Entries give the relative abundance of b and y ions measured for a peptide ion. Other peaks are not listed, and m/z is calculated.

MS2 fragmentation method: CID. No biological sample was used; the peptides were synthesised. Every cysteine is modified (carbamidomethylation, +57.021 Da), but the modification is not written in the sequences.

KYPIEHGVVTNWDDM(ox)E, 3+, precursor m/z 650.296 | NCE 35
(195.113,0.9) <b3 2+>
(292.166,2.7) <b2>
(295.096,8.3) <y2>
(316.176,0.6) <b5 2+>
(384.706,1.5) <b6 2+>
(389.218,1.0) <b3>
(410.123,7.9) <y3>
(413.216,10.3) <b7 2+>
(462.751,9.8) <b8 2+>
(502.302,2.1) <b4>
(512.285,30.2) <b9 2+>
(525.150,19.5) <y4>
(562.809,35.5) <b10 2+>
(619.830,22.6) <b11 2+>
(631.345,8.4) <b5>
(659.772,9.4) <y11 2+>
(711.229,11.6) <y5>
(712.870,64.8) <b12 2+>
(768.404,3.0) <b6>
(770.383,27.0) <b13 2+>
(780.835,11.2) <y13 2+>
(825.272,7.8) <y6>
(825.425,7.8) <b7>
(827.897,79.3) <b14 2+>
(829.362,19.2) <y14 2+>
(901.414,100.0) <b15 2+>
(910.893,24.5) <y15 2+>
(924.494,2.4) <b8>
(926.320,12.6) <y7>
(1023.562,6.5) <b9>
(1025.388,8.1) <y8>
(1124.456,0.4) <y9>
(1124.610,0.4) <b10>
(1181.478,0.2) <y10>
(1238.653,0.1) <b11>
(1318.537,0.3) <y11>
(1424.732,0.1) <b12>
(1447.579,0.1) <y12>
(1654.786,0.1) <b14>

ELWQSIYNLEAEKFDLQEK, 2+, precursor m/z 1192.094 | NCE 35
(404.214,4.2) <y3>
(429.213,3.5) <b3>
(517.298,39.5) <y4>
(554.288,1.5) <y9 2+>
(557.272,4.7) <b4>
(618.809,0.6) <y10 2+>
(632.325,24.3) <y5>
(644.304,6.1) <b5>
(675.351,2.1) <y11 2+>
(732.372,1.9) <y12 2+>
(757.388,5.9) <b6>
(779.393,38.7) <y6>
(802.901,1.2) <b13 2+>
(813.904,5.0) <y13 2+>
(870.446,7.2) <y14 2+>
(876.436,1.6) <b14 2+>
(907.488,51.5) <y7>
(913.962,10.4) <y15 2+>
(920.451,5.9) <b7>
(933.949,2.2) <b15 2+>
(977.991,9.4) <y16 2+>
(990.491,3.1) <b16 2+>
(1034.494,4.5) <b8>
(1036.531,30.5) <y8>
(1054.520,5.4) <b17 2+>
(1071.031,58.8) <y17 2+>
(1107.568,71.0) <y9>
(1119.042,4.5) <b18 2+>
(1147.578,15.7) <b9>
(1236.611,61.9) <y10>
(1276.621,5.9) <b10>
(1347.658,5.1) <b11>
(1349.695,39.7) <y11>
(1463.738,70.8) <y12>
(1476.701,6.6) <b12>
(1604.796,2.2) <b13>
(1626.801,100.0) <y13>
(1739.885,19.8) <y14>
(1751.864,8.0) <b14>
(1826.917,27.3) <y15>
(1866.891,26.7) <b15>
(1954.976,2.8) <y16>
(1979.975,7.1) <b16>

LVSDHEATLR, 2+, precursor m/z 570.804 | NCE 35
(175.119,3.0) <y1>
(213.160,7.5) <b2>
(288.203,2.3) <y2>
(295.169,0.1) <y5 2+>
(300.192,1.5) <b3>
(341.164,0.5) <b6 2+>
(363.698,29.8) <y6 2+>
(389.251,8.9) <y3>
(415.219,2.8) <b4>
(421.212,7.0) <y7 2+>
(427.206,0.2) <b8 2+>
(460.288,20.4) <y4>
(464.728,100.0) <y8 2+>
(483.748,0.2) <b9 2+>
(514.262,29.7) <y9 2+>
(552.278,12.5) <b5>
(589.330,24.0) <y5>
(681.320,6.1) <b6>
(726.389,23.2) <y6>
(752.357,2.9) <b7>
(841.416,7.2) <y7>
(853.405,1.6) <b8>
(928.448,51.5) <y8>
(966.489,2.5) <b9>
(1027.517,0.9) <y9>

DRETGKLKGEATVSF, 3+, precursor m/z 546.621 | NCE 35
(166.086,4.5) <y1>
(201.093,0.5) <b3 2+>
(253.118,15.0) <y2>
(272.135,0.3) <b2>
(280.127,0.1) <b5 2+>
(344.175,0.1) <b6 2+>
(352.187,0.6) <y3>
(400.717,0.5) <b7 2+>
(401.178,0.7) <b3>
(453.234,5.1) <y4>
(464.764,2.1) <b8 2+>
(476.261,1.7) <y9 2+>
(493.275,0.8) <b9 2+>
(502.226,1.0) <b4>
(557.796,0.9) <b10 2+>
(559.247,0.7) <b5>
(568.819,0.1) <y11 2+>
(593.315,3.1) <b11 2+>
(619.343,0.8) <y12 2+>
(643.839,11.4) <b12 2+>
(687.342,6.8) <b6>
(693.373,100.0) <b13 2+>
(710.336,0.7) <y7>
(736.889,57.0) <b14 2+>
(761.915,0.2) <y14 2+>
(800.426,0.3) <b7>
(838.430,0.3) <y8>
(928.521,0.4) <b8>
(951.515,0.4) <y9>
(985.543,0.1) <b9>
(1114.585,0.1) <b10>
(1185.622,0.1) <b11>

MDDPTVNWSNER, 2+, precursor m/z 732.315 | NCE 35
(247.075,1.2) <b2>
(304.162,1.7) <y2>
(362.102,11.6) <b3>
(403.183,0.2) <y6 2+>
(418.204,5.6) <y3>
(459.154,1.1) <b4>
(503.241,1.4) <y8 2+>
(505.237,27.0) <y4>
(551.767,50.5) <y9 2+>
(560.202,5.0) <b5>
(609.281,46.2) <y10 2+>
(659.271,51.1) <b6>
(666.794,2.8) <y11 2+>
(691.316,26.5) <y5>
(773.313,12.8) <b7>
(805.359,100.0) <y6>
(904.427,13.2) <y7>
(959.393,13.4) <b8>
(1005.475,5.9) <y8>
(1046.425,3.2) <b9>
(1102.528,28.0) <y9>
(1160.468,1.9) <b10>
(1217.555,7.8) <y10>
(1289.510,2.1) <b11>
(1332.582,1.7) <y11>

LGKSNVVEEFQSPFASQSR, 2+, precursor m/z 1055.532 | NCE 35
(299.208,0.6) <b3>
(386.240,2.9) <b4>
(390.210,3.6) <y3>
(477.242,14.5) <y4>
(500.283,2.7) <b5>
(504.249,0.7) <y9 2+>
(548.279,11.6) <y5>
(552.290,1.0) <b10 2+>
(599.351,21.1) <b6>
(616.320,0.8) <b11 2+>
(642.304,1.0) <y11 2+>
(695.347,4.6) <y6>
(698.420,25.2) <b7>
(708.362,1.6) <b13 2+>
(756.360,1.9) <y13 2+>
(792.400,97.2) <y7>
(805.894,0.9) <y14 2+>
(817.415,0.6) <b15 2+>
(827.462,20.3) <b8>
(860.931,0.8) <b16 2+>
(862.916,2.8) <y15 2+>
(879.432,89.0) <y8>
(906.432,2.1) <y16 2+>
(924.960,2.7) <b17 2+>
(956.505,27.2) <b9>
(970.479,35.3) <y17 2+>
(998.990,14.4) <y18 2+>
(1007.490,46.4) <y9>
(1103.573,22.3) <b10>
(1154.559,71.6) <y10>
(1231.632,43.3) <b11>
(1283.601,61.4) <y11>
(1318.664,49.1) <b12>
(1412.644,100.0) <y12>
(1415.717,2.1) <b13>
(1511.713,85.7) <y13>
(1562.785,7.6) <b14>
(1610.781,17.2) <y14>
(1633.822,16.1) <b15>
(1720.854,5.4) <b16>
(1724.824,11.0) <y15>
(1811.856,19.9) <y16>
(1848.913,5.9) <b17>
(1935.945,5.0) <b18>
(1996.972,0.3) <y18>